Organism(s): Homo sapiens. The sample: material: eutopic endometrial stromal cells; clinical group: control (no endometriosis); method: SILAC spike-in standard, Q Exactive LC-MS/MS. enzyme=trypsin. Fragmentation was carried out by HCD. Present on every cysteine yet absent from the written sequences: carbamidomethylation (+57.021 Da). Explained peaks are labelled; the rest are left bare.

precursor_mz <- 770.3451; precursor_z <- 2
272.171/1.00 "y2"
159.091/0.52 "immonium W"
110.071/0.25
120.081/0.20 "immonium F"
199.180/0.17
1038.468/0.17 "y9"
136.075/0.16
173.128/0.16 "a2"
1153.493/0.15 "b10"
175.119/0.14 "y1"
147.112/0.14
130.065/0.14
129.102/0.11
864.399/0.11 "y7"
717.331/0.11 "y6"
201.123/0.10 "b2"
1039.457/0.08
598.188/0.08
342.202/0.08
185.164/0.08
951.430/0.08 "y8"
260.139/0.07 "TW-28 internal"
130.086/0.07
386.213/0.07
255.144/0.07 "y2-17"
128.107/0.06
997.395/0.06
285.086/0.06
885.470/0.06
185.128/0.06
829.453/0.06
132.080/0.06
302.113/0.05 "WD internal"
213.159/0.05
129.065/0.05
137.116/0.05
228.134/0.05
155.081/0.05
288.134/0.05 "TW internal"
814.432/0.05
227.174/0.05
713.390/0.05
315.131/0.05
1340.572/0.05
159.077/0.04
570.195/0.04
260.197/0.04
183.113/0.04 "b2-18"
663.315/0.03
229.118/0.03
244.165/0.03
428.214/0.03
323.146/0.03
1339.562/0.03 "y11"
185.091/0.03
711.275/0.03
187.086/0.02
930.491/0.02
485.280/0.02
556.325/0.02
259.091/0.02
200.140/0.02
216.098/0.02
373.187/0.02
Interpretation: VTWDSSFCAVN(deam)PR
How sure: almost certain, 99%
Calculated mass: 1538.6824 Da
Precursor error: -4.4 ppm
Share of listed intensity explained: 52%
Bond coverage: 8 of 12
Observed mass: 1538.676 Da
Order not shown by the fragments: V1-T2, W3-D4, C8-V10